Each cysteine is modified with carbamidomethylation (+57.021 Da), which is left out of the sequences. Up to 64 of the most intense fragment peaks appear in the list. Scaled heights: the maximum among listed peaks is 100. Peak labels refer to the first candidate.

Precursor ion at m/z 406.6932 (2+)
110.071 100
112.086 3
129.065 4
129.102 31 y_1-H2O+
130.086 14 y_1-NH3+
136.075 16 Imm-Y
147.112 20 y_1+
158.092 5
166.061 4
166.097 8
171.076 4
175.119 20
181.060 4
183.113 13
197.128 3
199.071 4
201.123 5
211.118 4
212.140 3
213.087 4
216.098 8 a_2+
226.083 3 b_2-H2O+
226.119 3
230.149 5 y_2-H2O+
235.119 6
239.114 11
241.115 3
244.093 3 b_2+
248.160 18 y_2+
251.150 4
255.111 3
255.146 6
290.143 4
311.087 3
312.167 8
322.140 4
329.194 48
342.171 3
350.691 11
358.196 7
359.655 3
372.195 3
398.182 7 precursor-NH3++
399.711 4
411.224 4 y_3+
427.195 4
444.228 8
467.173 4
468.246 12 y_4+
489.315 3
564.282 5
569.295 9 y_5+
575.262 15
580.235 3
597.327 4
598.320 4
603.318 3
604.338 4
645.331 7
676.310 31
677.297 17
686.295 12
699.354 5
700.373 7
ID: NETGYTK - 98%
Molecular formula: C34H53N9O14; Calculated monoisotopic mass: 811.3712 Da; Error: +0.8 ppm; Matched intensity: 25%; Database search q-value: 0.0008; Protein: E3 ubiquitin-protein ligase RBBP6 (RBBP6, Q7Z6E9); Organism: Homo sapiens; Residues the ladder does not order: N1-E2

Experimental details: The sample was obtained from Homo sapiens. Proteolytic enzyme: trypsin. These are HCD spectra acquired on Orbitrap Fusion Lumos.